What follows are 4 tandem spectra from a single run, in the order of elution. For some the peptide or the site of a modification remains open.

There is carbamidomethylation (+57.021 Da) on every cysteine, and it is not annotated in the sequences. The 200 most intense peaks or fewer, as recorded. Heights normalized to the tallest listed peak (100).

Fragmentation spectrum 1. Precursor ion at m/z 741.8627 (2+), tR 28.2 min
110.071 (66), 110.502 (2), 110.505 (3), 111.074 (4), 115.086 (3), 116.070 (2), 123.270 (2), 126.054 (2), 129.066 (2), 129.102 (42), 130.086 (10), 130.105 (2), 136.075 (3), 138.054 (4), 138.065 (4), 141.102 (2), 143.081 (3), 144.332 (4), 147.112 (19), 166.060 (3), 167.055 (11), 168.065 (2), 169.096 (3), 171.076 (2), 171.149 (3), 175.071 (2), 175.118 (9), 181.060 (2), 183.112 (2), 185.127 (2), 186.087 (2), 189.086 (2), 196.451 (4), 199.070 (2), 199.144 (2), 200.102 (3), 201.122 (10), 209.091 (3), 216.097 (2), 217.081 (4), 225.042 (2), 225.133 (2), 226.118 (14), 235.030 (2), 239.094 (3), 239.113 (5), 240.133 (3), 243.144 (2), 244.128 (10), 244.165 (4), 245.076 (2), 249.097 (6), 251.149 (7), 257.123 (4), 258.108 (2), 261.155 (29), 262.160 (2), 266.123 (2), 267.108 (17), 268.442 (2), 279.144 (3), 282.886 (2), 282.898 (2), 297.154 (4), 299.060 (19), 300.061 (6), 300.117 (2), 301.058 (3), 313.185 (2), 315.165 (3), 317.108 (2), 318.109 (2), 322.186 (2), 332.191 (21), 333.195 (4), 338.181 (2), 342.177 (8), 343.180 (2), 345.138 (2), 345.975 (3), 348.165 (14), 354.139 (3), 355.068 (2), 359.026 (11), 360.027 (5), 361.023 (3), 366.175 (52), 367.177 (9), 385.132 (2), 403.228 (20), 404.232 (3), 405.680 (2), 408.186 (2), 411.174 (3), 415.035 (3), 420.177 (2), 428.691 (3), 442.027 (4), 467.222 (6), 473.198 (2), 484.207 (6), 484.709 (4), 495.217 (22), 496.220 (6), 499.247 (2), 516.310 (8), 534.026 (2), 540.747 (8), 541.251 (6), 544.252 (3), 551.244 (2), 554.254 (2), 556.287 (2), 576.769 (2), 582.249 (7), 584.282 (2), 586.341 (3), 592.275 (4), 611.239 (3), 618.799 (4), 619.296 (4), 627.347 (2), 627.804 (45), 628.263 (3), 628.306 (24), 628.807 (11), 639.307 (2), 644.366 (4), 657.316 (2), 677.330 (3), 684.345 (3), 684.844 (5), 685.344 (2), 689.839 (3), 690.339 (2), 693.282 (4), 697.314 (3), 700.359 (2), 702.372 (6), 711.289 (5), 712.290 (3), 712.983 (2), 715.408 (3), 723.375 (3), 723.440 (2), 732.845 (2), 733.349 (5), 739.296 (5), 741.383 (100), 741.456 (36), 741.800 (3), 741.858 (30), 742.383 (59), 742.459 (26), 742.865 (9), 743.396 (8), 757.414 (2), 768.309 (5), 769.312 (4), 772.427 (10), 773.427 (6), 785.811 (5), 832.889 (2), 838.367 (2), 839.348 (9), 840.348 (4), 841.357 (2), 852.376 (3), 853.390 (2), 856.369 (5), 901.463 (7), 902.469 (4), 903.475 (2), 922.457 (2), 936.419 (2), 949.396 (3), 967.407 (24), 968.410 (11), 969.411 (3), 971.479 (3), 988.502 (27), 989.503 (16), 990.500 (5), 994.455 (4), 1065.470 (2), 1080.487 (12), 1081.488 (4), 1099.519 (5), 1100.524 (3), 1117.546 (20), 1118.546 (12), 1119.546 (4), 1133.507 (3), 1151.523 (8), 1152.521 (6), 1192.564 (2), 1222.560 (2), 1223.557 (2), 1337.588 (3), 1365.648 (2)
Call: unassigned
Precursor neutral mass: 1481.711 Da

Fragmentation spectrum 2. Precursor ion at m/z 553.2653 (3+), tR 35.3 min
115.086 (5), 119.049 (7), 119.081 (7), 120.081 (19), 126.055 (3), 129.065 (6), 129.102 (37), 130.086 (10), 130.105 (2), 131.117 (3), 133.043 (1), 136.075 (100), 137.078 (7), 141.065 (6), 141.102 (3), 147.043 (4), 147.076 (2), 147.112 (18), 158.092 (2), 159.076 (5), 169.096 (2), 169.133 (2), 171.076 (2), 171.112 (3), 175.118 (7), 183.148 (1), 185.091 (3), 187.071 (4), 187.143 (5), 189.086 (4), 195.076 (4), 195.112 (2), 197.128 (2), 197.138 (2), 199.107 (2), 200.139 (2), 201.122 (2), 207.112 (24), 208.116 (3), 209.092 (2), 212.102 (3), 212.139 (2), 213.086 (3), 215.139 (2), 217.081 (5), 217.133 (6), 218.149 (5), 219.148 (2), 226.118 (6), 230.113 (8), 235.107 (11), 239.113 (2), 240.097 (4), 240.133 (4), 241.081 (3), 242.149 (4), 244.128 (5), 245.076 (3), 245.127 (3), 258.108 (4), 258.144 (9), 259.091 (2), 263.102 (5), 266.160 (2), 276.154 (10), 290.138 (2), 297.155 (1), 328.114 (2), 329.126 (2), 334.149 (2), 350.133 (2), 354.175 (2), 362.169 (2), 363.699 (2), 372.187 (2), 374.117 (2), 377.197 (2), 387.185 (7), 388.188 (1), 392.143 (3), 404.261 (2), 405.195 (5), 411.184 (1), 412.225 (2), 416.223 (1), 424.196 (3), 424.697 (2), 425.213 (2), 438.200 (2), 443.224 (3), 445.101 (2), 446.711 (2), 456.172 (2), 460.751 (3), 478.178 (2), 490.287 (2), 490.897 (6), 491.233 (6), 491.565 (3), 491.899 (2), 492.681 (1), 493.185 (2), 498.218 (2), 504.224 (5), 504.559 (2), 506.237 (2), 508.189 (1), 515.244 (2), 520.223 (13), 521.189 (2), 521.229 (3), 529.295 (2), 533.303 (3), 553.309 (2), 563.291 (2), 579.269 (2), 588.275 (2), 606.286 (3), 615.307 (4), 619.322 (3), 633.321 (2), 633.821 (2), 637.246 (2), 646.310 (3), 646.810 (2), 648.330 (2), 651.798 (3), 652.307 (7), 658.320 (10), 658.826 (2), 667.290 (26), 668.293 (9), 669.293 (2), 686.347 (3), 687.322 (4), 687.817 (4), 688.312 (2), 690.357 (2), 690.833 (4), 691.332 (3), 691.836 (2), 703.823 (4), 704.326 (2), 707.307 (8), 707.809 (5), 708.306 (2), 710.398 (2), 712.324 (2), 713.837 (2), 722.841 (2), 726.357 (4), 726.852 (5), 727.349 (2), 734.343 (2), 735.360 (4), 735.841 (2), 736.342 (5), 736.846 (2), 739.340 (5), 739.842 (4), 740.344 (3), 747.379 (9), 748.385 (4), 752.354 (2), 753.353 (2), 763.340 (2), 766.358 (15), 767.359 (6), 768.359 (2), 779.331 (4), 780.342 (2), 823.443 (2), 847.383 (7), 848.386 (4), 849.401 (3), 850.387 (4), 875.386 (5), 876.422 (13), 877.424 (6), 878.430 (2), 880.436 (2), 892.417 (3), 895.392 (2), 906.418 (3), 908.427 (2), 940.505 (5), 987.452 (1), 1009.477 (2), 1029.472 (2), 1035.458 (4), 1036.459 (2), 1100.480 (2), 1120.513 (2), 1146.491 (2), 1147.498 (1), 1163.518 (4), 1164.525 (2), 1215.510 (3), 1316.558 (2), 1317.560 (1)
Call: not identified
Precursor neutral mass: 1656.774 Da

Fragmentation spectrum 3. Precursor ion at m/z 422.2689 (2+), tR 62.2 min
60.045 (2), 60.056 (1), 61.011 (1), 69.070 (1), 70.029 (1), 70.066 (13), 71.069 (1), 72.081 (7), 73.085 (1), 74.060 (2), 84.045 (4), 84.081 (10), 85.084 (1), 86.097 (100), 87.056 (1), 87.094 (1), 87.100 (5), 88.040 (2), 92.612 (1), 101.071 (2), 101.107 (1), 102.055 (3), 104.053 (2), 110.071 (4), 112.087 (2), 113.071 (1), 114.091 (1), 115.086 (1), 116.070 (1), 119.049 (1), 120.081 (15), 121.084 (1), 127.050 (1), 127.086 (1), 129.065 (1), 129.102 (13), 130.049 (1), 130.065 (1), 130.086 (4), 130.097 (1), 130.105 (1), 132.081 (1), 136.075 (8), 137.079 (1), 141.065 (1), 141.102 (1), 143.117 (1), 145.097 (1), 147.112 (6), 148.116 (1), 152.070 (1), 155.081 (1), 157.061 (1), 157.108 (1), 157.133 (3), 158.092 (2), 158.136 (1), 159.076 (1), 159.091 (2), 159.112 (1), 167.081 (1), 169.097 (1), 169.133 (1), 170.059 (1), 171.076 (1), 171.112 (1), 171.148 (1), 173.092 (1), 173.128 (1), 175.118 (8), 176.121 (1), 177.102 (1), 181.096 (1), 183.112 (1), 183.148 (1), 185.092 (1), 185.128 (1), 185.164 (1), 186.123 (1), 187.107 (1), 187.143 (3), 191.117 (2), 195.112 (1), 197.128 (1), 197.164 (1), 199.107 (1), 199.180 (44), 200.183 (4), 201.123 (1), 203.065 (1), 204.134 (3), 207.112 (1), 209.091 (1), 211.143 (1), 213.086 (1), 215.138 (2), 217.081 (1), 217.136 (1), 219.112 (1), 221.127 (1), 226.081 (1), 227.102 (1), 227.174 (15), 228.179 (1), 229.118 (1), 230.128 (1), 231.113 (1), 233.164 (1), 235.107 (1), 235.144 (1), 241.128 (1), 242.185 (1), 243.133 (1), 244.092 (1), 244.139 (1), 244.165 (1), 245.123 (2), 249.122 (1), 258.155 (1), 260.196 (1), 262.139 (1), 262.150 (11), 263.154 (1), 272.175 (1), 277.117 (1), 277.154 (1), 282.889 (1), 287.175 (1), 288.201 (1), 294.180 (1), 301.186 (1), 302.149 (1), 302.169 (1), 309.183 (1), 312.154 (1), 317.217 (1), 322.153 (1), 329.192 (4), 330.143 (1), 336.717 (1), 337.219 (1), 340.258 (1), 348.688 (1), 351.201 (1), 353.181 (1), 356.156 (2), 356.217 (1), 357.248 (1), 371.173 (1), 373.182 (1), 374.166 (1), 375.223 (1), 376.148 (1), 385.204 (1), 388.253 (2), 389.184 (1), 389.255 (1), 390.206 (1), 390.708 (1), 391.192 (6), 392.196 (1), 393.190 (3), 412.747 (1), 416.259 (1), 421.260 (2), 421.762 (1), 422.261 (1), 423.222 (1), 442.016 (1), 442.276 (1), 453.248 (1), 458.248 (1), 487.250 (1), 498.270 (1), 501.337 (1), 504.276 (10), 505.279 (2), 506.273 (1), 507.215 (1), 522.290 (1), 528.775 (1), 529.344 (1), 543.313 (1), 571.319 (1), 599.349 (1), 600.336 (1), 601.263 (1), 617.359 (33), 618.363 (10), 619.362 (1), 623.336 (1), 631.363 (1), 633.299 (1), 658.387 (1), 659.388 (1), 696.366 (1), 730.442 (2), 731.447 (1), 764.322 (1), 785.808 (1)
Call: ILLESLR (confidence 0.20); IILPM[Oxidation]IK (confidence 0.10); something unlisted (confidence 0.70)
Precursor neutral mass: 842.523 Da
Peak annotations (top candidate): y1 (175.12), y2 (288.20), y4 (504.28), y5 (617.36), y5^2 (309.18), y6 (730.44), b2 (227.17), b3 (340.26), y1-18 (157.11), y1-17 (158.09), y4-17 (487.25), y5-18 (599.35), y5-17 (600.34), a2 (199.18), int(SL-28) (173.13), int(SL-18) (183.11), int(SL) (201.12), int(LE-28) (215.14), int(ES) (217.08), int(LE) (243.13), int(LLE) (356.22), imm(S) (60.05), imm(E-18) (84.05), imm(L/I) (86.10), imm(E) (102.06), imm(R-17) (112.09), imm(L/I) 13C (87.10), y1 13C (176.12), a2 13C (200.18), b2 13C (228.18), int(LE) 13C (244.14), y4 13C (505.28), y5 13C (618.36), y5 13C2 (619.36), y6 13C (731.45)

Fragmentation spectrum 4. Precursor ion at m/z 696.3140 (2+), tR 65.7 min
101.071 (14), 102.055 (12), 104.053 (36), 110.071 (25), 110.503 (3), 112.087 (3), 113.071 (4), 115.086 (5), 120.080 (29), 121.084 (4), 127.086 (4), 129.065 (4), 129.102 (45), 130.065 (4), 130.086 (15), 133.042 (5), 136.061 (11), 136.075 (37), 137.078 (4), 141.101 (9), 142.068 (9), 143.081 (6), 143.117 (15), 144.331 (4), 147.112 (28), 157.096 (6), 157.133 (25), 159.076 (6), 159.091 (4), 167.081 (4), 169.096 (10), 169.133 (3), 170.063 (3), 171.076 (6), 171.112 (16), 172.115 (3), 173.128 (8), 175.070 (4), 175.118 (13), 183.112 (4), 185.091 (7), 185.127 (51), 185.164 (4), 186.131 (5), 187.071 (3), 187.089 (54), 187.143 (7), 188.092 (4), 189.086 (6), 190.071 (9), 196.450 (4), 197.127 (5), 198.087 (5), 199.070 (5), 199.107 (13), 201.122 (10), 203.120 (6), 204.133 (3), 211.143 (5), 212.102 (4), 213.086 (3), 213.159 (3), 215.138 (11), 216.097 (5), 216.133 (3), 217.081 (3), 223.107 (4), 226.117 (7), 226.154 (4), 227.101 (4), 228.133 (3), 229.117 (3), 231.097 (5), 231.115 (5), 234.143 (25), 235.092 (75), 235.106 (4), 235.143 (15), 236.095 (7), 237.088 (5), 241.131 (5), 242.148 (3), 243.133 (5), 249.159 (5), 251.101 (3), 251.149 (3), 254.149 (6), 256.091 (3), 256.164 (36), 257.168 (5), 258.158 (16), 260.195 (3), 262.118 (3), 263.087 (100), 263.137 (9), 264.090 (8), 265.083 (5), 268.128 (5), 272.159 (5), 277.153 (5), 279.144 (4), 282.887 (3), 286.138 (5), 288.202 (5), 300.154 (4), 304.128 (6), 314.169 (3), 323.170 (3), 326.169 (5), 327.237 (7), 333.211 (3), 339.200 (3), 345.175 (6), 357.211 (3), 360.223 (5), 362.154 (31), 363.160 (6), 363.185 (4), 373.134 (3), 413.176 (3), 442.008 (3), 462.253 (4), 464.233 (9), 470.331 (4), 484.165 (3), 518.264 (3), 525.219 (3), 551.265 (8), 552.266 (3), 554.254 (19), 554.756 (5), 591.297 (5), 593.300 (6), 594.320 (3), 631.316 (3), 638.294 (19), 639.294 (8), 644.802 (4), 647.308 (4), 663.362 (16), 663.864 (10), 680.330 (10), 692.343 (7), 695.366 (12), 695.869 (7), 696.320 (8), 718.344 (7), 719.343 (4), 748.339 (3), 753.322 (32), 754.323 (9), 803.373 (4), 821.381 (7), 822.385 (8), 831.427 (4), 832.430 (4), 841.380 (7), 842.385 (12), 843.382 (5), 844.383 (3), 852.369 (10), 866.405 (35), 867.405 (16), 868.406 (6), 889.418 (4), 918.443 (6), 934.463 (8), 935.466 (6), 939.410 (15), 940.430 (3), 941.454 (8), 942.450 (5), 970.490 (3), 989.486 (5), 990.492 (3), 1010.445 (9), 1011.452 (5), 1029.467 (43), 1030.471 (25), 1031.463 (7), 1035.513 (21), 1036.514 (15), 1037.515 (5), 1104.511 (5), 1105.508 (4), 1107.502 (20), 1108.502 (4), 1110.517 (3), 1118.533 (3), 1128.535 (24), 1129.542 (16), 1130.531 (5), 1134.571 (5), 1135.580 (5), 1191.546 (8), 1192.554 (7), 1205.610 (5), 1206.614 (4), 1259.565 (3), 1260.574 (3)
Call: MMVYLDSSTESK via the M+1 peak (confidence 0.90)
Formula: C58H95N13O22S2 | Matched intensity: 38% | Bond coverage: 11 of 11 | Precursor neutral mass: 1390.613 Da (M+1 peak) | Order not fixed by the main ion series: none
Peak annotations: y1 (147.11), y2 (234.14), y3 (363.19), y4 (464.23), y5 (551.27), y8 (866.41), y9 (1029.47), y10 (1128.54), y11 (1259.57), b2 (263.09), b3 (362.15), b4 (525.22), b5 (638.29), b6 (753.32), y1-18 (129.10), y1-17 (130.09), y2-18 (216.13), y3-18 (345.18), y10-18 (1110.52), a2 (235.09), imm(E) (102.06), imm(M) (104.05), imm(Y) (136.08), imm(Y) 13C (137.08), a2 13C (236.10), b2 13C (264.09), b3 13C (363.16), y5 13C (552.27), b5 13C (639.29), b6 13C (754.32), y8 13C (867.41), y8 13C2 (868.41), y9 13C (1030.47), y10 13C (1129.54), y11 13C (1260.57)

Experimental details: The sample analysed here came from Sparus aurata. Recorded for this sample: material: skin mucus; treatment: hypoxia. Digestion protease: trypsin. Analysis was carried out on Q Exactive.